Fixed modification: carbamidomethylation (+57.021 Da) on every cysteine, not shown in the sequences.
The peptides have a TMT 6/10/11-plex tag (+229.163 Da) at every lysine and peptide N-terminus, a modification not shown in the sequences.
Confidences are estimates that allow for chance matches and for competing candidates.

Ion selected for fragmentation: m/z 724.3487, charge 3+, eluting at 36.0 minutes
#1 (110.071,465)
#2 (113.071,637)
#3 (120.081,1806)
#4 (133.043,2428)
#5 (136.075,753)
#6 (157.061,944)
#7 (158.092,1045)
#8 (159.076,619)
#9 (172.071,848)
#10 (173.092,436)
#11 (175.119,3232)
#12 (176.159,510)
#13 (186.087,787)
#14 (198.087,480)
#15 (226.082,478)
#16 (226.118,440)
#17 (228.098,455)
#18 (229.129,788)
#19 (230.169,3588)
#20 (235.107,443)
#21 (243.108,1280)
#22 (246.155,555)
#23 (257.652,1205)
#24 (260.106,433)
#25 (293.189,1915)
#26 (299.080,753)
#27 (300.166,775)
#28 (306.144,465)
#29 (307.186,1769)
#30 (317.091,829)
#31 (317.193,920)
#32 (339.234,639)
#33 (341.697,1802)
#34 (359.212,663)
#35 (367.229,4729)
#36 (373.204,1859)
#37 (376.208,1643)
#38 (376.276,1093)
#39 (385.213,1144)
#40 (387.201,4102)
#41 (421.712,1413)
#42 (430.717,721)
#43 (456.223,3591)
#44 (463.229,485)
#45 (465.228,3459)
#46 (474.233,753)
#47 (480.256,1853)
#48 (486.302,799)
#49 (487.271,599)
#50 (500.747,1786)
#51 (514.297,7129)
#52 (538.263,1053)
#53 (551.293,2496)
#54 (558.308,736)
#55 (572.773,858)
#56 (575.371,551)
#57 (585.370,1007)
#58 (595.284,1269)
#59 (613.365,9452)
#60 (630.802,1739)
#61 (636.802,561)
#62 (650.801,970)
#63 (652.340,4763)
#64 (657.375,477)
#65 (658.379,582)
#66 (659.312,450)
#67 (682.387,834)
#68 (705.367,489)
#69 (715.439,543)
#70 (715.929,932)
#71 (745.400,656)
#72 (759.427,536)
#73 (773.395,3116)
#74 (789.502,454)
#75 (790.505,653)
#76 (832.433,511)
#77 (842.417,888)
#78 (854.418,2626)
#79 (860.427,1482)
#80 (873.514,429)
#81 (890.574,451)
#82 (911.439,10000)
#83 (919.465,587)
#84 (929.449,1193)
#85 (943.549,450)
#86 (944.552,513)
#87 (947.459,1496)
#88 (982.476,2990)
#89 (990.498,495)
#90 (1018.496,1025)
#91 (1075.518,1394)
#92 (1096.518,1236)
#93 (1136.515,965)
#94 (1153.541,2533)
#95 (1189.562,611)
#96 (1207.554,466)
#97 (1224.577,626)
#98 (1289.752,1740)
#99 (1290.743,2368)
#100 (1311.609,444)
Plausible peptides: {"HFVCSSAGNAGMATAYAAR": "99%"}
Formula: C89[13C]4H144N27[15N]O28S2 | Monoisotopic mass: 2170.0251 Da | Error: -0.4 ppm | Explained intensity: 79% | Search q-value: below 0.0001 | Protein match: L-serine dehydratase/L-threonine deaminase (Sds, Q8VBT2) | Residues: 59-77
What each peak is: 110.07: imm H; 120.08: imm F; 133.04: imm C(cam); 136.08: imm Y; 158.09: y1-NH3; 159.08: internal SA; 172.07: internal GN; 173.09: internal AT; 175.12: y1; 186.09: internal NA; 229.13: y2-NH3; 230.17: whole tag; 235.11: internal AY; 243.11: internal AGN; 246.16: y2; 257.65: b2++; 260.11: internal VC; 300.17: y3-NH3; 306.14: internal AYA; 307.19: b3++; 317.19: y3; 339.23: a1; 367.23: b1; 387.20: b4++; 421.71: b5-H2O++; 430.72: b5++; 456.22: y9++; 463.23: y4-NH3; 465.23: b6-H2O++; 474.23: b6++; 480.26: y4; 486.30: a2; 500.75: b7-H2O++; 514.30: b2; 538.26: b8++; 551.29: y5; 585.37: a3; 595.28: b9++; 613.37: b3; 630.80: b10++; 650.80: b11-NH3++; 652.34: y6; 659.31: b11++; 705.37: y7-H2O; 745.40: a4; 773.40: b4; 832.43: a5; 842.42: b5-H2O; 854.42: y8; 860.43: b5; 911.44: y9; 919.47: a6; 929.45: b6-H2O; 947.46: b6; 982.48: y10; 990.50: a7; 1018.50: b7; 1075.52: b8; 1096.52: y11; 1136.52: y12-NH3; 1153.54: y12; 1189.56: b9; 1207.55: y13-NH3; 1224.58: y13; 1311.61: y14
Probable co-eluting peptide: EQAVTLAQK, 2+, precursor 723.44. Ions: 376.28: y1; 487.27: b2; 558.31: b3; 575.37: y3; 657.38: b4; 789.50: y5

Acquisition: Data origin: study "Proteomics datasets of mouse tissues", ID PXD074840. Material from Mus musculus was analysed. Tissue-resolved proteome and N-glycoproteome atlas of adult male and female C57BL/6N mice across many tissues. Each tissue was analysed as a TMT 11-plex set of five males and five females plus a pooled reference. Recorded for this sample: strain: C57BL/6N; sex: male and female mixed in TMT set. Proteins were subjected to digestion with trypsin. Peptides were fragmented with HCD and the spectra were recorded on Orbitrap Exploris 240.